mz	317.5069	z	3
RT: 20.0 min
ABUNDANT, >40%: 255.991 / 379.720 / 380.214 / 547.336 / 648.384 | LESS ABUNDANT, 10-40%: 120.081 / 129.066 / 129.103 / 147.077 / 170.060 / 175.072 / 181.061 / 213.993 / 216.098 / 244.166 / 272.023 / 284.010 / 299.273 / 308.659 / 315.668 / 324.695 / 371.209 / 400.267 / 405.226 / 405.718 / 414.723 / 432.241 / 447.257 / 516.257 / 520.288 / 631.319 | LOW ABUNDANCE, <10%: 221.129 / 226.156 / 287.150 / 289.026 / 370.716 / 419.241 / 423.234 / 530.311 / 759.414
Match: SSQTFRPK - almost certain
Modified residues: none; Theoretical neutral mass: 949.4981 Da; Backbone bonds with an ion: 6 of 7; Organism: Homo sapiens; Measured neutral mass: 949.499 Da; Residues whose order the peaks leave open: P7-K8
Fragment assignments:
648.384 y_5
380.214 y_6-NH3++
547.336 y_4
379.720 y_6-H2O++
147.077 a_2
216.098 internal SQ
244.166 y_2
400.267 y_3
175.072 b_2
120.081 immonium F
324.695 y_5++
129.103 y_1-H2O
432.241 y_7++
405.226 internal TFR
759.414 y_6-NH3
226.156 y_2-H2O
423.234 y_7-H2O++
530.311 y_4-NH3

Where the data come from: The sample was taken from Homo sapiens. Fragmentation | HCD.